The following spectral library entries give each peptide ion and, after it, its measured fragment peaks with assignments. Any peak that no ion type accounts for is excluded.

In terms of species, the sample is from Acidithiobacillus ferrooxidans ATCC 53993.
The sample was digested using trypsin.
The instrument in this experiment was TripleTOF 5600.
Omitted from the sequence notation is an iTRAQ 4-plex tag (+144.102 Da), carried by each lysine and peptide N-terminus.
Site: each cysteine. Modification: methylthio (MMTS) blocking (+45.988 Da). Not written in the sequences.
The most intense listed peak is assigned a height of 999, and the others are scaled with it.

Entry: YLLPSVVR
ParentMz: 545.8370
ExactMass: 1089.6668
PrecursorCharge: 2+
mz_array: [136.077,145.112,175.118,257.162,280.176,308.176,383.232,421.260,534.347,540.313,557.343,653.403,670.436,700.419,718.421,783.505,1090.683]
intensity_array: [407,547,504,169,344,473,148,334,322,399,999,166,663,220,180,771,651]
ion: ["immonium Y","intact tag","y1","y2-NH3","a1","b1","internal PSVV","b2","b3","y5-NH3","y5","y6-NH3","y6","b5-H2O","b5","y7","p"]
Est. probability: 99%